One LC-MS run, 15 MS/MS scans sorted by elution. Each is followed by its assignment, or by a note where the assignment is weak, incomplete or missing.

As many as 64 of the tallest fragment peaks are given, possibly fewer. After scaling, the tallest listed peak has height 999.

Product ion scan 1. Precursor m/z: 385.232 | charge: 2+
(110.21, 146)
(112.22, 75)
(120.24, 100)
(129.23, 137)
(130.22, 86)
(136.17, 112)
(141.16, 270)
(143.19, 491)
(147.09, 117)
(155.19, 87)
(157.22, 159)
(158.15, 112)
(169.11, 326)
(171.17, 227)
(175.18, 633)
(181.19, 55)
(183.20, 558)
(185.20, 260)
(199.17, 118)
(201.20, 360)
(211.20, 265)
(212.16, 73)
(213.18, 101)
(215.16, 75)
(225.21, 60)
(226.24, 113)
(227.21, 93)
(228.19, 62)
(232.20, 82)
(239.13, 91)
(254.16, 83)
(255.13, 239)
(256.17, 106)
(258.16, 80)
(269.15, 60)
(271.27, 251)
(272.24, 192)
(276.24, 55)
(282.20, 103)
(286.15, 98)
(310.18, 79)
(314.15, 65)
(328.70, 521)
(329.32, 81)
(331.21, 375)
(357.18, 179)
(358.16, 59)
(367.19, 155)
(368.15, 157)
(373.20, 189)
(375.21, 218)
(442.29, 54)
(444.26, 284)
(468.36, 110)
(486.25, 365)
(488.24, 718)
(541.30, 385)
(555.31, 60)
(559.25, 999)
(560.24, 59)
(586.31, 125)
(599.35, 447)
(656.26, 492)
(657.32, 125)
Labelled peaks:
559.25 → y(5)
488.24 → y(4)
175.18 → y(1)
183.20 → a(2)
328.70 → y(6)++
656.26 → y(6)
211.20 → b(2)
375.21 → y(3)
357.18 → y(3)-H2O
657.32 → y(6) M+1
282.20 → b(3)
286.15 → y(2)-H2O
254.16 → a(3)
560.24 → y(5) M+1
Top hit: IPALAER (fairly high, 85%) / none of these (very low, 15%)
Matched intensity: 39%

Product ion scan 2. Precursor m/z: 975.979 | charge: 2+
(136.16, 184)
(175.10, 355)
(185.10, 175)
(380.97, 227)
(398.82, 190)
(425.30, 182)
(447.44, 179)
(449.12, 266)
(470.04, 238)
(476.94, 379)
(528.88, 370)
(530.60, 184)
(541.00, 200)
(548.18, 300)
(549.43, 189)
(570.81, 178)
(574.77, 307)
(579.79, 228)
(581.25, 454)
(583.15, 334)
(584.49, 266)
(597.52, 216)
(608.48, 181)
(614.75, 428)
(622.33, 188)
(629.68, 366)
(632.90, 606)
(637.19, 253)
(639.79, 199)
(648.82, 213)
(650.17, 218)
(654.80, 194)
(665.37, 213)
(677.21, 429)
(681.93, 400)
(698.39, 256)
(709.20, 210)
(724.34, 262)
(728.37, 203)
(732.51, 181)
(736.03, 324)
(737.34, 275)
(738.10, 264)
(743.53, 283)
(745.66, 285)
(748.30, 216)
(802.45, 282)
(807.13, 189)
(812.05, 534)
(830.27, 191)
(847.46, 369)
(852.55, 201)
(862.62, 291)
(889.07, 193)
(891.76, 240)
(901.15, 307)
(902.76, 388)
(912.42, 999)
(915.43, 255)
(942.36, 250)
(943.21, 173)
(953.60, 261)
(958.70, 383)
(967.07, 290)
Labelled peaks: no ion series assigned
Top hit: unassigned

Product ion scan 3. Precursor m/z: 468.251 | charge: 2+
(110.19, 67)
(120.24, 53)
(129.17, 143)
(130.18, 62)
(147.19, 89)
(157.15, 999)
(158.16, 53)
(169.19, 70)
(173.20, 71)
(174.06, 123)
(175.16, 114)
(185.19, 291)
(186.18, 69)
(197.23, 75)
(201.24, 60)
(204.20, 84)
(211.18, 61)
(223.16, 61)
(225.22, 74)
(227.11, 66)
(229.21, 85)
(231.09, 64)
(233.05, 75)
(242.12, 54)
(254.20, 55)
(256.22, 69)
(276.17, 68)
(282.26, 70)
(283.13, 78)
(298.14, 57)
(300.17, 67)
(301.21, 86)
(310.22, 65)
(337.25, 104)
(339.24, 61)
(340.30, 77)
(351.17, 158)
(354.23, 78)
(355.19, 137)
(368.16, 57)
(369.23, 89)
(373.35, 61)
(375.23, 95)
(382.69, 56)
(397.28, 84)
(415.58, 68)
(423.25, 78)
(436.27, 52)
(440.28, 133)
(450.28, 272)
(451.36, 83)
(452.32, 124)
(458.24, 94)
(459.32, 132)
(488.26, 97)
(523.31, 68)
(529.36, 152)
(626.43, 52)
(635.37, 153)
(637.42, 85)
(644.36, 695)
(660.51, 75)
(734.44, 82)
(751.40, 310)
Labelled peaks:
157.15 → a(2)
751.40 → y(7)
185.19 → b(2)
351.17 → y(3)
129.17 → y(1)-H2O
459.32 → parent-H2O++
452.32 → y(4)
147.19 → y(1)
637.42 → y(6)
204.20 → y(2)
734.44 → y(7)-NH3
282.26 → b(3)-NH3
523.31 → y(5)
120.24 → immonium F
Top hit: ALNNATFGK (high, 99%)
Matched intensity: 36%

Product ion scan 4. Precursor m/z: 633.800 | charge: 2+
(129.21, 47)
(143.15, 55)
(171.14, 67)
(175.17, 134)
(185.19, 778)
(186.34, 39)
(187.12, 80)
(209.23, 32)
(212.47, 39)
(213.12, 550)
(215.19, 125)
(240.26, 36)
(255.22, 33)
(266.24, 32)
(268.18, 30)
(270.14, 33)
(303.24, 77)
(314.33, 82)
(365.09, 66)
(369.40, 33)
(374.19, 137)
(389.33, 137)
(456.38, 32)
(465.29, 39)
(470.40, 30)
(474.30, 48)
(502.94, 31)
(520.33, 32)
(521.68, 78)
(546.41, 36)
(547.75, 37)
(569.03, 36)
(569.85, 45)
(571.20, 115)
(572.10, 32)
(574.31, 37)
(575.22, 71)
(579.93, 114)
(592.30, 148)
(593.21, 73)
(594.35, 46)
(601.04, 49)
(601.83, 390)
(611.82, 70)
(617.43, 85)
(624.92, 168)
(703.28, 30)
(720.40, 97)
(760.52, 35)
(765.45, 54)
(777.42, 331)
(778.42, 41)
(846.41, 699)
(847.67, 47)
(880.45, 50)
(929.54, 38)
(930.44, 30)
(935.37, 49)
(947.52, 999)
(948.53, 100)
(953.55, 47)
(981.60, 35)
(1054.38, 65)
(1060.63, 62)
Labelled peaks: no ion series assigned
Top hit: unidentified

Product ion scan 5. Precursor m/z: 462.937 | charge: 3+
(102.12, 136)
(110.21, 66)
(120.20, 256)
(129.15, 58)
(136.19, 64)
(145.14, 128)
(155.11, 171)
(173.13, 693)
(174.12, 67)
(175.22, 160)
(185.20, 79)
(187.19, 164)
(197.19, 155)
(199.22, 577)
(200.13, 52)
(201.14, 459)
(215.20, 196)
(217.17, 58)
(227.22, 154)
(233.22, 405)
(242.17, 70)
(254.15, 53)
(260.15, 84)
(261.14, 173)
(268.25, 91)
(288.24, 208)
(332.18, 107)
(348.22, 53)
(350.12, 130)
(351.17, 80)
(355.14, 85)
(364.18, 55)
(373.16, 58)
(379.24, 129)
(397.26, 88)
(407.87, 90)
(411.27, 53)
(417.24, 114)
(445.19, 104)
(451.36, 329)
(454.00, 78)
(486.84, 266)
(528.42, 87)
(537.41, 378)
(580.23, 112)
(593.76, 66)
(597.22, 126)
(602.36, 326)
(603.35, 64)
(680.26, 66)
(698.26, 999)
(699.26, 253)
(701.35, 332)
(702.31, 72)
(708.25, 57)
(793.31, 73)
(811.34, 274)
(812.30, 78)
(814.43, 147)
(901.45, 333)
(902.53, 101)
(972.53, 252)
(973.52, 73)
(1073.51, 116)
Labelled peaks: no ion series assigned
Top hit: unassigned

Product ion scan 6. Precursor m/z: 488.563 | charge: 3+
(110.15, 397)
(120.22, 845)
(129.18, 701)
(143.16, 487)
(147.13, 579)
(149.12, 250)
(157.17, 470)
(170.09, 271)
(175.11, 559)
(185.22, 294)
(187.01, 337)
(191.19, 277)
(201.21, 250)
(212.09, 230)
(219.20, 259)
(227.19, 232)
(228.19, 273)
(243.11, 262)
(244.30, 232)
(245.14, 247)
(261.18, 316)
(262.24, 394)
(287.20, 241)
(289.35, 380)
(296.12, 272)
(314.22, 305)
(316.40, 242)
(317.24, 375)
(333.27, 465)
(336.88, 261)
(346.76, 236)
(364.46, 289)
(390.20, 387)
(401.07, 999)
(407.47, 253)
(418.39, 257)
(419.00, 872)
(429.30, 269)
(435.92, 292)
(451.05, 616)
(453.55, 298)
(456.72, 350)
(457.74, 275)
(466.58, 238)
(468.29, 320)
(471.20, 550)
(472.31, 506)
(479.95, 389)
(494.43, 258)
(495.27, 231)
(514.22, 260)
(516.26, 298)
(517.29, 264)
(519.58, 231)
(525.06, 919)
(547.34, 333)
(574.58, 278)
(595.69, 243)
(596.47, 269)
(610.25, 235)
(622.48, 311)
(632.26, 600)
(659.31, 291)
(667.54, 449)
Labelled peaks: no ion series assigned
Top hit: no confident match

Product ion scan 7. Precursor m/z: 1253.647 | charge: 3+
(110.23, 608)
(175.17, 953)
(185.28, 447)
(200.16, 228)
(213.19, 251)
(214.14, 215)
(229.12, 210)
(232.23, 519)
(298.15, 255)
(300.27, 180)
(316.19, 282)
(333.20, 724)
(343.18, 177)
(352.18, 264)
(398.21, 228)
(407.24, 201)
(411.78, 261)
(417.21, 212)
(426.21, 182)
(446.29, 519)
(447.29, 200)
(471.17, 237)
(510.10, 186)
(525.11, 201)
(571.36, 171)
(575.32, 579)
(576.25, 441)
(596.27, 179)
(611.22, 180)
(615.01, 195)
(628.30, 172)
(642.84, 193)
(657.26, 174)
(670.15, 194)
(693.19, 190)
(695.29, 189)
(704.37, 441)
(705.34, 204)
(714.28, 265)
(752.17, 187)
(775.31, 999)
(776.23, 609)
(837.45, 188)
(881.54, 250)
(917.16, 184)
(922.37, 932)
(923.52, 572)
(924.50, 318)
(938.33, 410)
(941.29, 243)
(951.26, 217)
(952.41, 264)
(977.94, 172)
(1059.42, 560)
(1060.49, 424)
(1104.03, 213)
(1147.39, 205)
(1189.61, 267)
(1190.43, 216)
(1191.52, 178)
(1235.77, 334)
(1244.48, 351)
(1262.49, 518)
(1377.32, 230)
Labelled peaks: no ion series assigned
Top hit: no peptide assigned

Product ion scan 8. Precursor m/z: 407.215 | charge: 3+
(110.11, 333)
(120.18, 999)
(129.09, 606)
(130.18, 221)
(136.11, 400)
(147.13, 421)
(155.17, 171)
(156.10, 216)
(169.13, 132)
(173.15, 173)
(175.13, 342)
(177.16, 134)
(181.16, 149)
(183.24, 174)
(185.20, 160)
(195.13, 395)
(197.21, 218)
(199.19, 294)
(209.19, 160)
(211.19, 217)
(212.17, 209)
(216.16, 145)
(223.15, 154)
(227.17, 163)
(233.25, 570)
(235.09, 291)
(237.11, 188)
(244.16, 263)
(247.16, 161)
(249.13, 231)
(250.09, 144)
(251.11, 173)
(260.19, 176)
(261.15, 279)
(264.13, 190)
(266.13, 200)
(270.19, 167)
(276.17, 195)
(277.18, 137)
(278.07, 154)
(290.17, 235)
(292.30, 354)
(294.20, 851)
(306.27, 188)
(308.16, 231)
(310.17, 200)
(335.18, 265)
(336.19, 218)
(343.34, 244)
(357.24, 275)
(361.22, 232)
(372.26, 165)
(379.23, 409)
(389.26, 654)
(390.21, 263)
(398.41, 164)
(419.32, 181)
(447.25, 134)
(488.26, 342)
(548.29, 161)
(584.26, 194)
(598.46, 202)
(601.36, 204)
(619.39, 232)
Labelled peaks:
129.09 → a(1)
175.13 → y(1)
488.26 → b(4)
357.24 → b(3)
619.39 → y(5)
601.36 → b(5)
310.17 → y(5)++
306.27 → y(2)
419.32 → y(3)
548.29 → y(4)
Top hit: RAEMLAELMR (medium, 80%) / none of these (very low, 20%)

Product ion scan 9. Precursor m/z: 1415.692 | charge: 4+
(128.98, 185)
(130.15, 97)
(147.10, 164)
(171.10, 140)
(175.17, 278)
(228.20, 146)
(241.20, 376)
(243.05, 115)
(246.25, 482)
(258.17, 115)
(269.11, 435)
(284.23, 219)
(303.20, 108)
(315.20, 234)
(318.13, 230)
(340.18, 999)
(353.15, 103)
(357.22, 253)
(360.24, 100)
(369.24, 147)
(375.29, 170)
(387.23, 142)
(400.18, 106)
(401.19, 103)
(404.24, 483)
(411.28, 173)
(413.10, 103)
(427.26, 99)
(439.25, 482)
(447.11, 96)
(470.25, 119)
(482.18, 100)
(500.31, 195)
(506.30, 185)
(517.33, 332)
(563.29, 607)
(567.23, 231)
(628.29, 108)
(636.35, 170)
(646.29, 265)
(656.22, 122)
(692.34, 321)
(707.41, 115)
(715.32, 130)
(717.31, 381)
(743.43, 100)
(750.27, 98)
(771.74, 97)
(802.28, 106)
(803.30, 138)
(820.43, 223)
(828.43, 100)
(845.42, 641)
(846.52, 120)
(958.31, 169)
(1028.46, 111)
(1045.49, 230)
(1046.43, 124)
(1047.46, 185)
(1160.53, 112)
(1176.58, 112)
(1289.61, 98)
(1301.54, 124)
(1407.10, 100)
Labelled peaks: no ion series assigned
Top hit: no confident match

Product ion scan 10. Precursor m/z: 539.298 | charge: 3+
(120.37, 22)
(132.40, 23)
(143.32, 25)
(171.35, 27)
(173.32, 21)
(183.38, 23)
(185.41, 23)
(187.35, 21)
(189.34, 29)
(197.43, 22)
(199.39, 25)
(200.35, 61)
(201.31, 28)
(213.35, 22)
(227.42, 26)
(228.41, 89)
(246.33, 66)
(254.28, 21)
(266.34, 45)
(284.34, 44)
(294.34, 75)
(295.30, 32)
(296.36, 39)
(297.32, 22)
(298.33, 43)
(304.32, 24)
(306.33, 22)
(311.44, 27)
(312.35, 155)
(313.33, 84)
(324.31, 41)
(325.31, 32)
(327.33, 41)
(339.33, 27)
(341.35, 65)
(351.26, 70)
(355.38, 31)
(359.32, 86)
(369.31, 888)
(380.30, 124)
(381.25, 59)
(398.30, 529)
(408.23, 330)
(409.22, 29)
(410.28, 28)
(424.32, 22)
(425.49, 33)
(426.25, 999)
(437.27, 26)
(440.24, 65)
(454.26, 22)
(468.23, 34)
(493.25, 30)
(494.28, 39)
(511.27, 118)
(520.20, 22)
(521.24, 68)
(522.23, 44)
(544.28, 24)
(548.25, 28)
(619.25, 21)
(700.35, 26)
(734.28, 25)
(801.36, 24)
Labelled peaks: no ion series assigned
Top hit: unassigned

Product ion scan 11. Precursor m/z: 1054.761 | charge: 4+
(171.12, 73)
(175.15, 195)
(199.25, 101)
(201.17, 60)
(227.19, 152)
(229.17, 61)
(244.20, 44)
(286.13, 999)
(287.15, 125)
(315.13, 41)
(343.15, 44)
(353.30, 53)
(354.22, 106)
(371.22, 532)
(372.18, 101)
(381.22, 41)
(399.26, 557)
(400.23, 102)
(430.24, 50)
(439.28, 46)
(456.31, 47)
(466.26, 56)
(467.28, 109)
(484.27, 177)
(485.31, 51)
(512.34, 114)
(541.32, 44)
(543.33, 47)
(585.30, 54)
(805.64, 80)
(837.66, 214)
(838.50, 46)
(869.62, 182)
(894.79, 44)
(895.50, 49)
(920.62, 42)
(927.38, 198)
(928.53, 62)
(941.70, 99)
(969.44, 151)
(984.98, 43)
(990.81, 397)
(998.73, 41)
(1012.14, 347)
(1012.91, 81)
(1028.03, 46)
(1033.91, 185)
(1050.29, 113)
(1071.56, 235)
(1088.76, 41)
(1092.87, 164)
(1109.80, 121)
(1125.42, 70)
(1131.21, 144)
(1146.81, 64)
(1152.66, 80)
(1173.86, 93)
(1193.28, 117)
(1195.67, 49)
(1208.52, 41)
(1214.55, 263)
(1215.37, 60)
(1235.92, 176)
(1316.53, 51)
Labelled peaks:
286.13 → b(3)
399.26 → b(4)
371.22 → a(4)
1012.14 → y(27)+++
175.15 → y(1)
869.62 → y(15)++
484.27 → a(5)
1235.92 → y(33)+++
1092.87 → y(29)+++
1131.21 → y(30)+++
512.34 → b(5)
1050.29 → parent-H2O++++
400.23 → b(4) M+1
941.70 → b(9) or y(25)+++
1173.86 → y(31)+++ or b(22)-H2O++
171.12 → b(2)
541.32 → a(6)
381.22 → b(4)-H2O
Top hit: LGDLIGEQDIEPLLQAANSDRDDAQAARDELVSM(ox)LM(ox)DR (fairly high, 90%)
Matched intensity: 50%

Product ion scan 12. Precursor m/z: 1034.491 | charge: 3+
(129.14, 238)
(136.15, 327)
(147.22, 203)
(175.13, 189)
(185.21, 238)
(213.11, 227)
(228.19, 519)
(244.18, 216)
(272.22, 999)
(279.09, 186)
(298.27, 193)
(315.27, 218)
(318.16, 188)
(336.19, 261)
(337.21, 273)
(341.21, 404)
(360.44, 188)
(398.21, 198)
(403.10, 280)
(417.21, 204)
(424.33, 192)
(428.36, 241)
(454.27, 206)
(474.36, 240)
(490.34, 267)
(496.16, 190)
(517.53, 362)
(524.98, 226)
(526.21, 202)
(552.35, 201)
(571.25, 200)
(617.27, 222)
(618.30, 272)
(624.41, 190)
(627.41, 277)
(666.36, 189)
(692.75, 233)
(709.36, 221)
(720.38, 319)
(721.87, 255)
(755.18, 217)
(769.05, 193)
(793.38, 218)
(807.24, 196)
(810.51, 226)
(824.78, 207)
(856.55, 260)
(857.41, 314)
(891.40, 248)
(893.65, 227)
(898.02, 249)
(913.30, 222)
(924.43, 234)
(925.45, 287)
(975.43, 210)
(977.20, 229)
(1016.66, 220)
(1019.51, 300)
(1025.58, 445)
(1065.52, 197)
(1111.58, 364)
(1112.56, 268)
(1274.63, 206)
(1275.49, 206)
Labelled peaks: no ion series assigned
Top hit: unidentified

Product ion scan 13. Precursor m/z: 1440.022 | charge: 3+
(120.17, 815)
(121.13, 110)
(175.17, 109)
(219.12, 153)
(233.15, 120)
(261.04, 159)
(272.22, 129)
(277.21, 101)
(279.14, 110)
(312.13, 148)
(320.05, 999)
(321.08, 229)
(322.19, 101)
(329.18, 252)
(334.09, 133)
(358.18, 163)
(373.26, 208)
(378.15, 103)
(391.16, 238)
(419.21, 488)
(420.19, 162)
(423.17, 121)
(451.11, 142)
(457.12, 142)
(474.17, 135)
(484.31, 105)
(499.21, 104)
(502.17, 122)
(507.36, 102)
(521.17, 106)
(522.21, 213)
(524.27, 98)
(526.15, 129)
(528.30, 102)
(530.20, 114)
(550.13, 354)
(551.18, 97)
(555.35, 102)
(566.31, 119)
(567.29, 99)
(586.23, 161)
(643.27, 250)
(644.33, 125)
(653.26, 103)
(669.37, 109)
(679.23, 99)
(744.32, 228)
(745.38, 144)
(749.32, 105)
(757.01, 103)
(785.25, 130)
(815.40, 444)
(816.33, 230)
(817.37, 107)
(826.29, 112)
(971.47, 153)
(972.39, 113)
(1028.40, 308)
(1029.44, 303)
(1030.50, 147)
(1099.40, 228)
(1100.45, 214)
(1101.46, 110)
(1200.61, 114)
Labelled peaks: no ion series assigned
Top hit: no confident match

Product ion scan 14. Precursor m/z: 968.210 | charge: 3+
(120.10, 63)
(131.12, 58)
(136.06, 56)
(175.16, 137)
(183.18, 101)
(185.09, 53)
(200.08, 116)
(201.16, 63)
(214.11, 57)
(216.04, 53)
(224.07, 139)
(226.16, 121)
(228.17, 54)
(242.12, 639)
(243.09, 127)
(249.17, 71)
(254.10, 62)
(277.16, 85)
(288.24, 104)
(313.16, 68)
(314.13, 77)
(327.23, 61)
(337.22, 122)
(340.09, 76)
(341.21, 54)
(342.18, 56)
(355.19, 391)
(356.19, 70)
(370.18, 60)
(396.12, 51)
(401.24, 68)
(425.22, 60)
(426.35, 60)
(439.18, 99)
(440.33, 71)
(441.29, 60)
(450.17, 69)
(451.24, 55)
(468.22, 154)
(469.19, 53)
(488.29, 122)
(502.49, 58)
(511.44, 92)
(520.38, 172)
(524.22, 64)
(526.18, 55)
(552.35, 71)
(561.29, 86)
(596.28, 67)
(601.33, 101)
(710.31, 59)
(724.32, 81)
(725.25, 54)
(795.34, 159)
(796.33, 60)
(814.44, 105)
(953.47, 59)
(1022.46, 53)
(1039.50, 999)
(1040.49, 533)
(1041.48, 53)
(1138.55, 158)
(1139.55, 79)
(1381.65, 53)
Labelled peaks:
175.16 → y(1)
288.24 → y(2)
439.18 → y(4)-NH3
277.16 → b(5)++
724.32 → b(14)++
120.10 → immonium F
342.18 → y(3)-NH3
136.06 → immonium Y
Top hit: VIRALAGFSGYGRVM(ox)VVGGGAEIVAPAIR (fairly high, 85%) / none of these (very low, 15%)
Matched intensity: 9%

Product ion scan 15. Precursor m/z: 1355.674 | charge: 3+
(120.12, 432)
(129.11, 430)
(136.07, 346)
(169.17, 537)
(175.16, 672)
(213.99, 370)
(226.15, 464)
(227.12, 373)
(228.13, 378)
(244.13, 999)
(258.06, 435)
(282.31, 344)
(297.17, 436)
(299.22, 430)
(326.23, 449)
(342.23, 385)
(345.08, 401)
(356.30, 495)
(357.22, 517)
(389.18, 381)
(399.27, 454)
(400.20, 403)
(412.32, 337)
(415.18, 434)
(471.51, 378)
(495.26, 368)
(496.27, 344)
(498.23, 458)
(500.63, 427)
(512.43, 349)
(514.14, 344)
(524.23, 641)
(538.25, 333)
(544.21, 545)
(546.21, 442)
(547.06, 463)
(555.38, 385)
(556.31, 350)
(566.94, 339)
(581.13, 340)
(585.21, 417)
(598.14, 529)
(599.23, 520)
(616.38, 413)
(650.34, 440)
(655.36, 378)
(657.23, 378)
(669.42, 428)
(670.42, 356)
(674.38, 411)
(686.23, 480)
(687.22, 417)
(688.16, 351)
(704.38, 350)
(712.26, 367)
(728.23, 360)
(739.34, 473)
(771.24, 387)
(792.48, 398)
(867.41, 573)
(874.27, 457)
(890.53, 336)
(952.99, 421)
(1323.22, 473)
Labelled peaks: no ion series assigned
Top hit: unknown

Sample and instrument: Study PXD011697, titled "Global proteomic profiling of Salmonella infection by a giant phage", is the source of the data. Biological source: Salmonella phage SPN3US. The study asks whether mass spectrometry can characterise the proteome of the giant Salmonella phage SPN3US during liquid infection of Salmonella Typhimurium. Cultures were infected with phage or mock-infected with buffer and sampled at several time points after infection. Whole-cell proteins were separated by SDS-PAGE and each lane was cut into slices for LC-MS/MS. Digested with trypsin. What were the spectra measured on? Orbitrap Fusion Lumos. Low-resolution MS/MS; allow 0.5 m/z on fragment masses.